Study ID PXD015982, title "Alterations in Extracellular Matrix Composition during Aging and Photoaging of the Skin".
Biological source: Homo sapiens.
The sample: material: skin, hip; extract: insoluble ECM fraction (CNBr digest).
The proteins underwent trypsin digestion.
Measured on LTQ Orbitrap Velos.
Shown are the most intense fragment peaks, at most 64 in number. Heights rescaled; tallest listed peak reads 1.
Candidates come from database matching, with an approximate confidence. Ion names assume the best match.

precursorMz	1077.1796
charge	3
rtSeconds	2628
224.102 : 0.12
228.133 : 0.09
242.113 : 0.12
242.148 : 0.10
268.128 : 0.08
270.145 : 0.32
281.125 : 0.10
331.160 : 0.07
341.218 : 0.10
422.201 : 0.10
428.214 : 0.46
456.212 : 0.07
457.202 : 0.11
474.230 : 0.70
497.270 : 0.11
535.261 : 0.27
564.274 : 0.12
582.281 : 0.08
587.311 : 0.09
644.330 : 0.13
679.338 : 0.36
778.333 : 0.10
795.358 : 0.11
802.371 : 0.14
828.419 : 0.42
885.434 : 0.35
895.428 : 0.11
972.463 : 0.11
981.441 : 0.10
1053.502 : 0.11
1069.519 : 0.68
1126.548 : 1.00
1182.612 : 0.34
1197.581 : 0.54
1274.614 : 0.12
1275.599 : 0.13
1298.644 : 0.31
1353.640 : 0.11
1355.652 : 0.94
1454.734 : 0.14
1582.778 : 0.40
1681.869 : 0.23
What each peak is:
- 474.230: y4
- 587.311: y5 +L
- 644.330: y6 +G
- 828.419: y8 +PS
- 885.434: y9 +G
- 972.463: y10 +S
- 1069.519: y11 +P
- 535.261: y11 2+
- 1126.548: y12 +G
- 1197.581: y13 +A
- 1298.644: y14 +T
- 1355.652: y15 +G
- 1454.734: y16 +V
- 1582.778: y18 +GA
- 1681.869: y19 +V
- 242.113: b3 +GPS
- 456.212: y4-H2O
- 457.202: y4-NH3
- 224.102: b3-H2O
- 281.125: b4-H2O
- 228.133: VGA internal
- 268.128: P[+15.9949]GP internal
- 270.145: P[+15.9949]GV internal
- 428.214: KGEP[+15.9949] internal
- 497.270: P[+15.9949]GVVGA internal
Rank 1: GPSGP[+15.9949]P[+15.9949]GPDGNKGEP[+15.9949]GVVGAVGTAGPSGPSGLP[+15.9949]GER (confidence 0.20) / GPSGPP[+15.9949]GP[+15.9949]DGNKGEP[+15.9949]GVVGAVGTAGPSGPSGLP[+15.9949]GER (confidence 0.20)
Localization is not certain.
Neutral mass: 3228.517 Da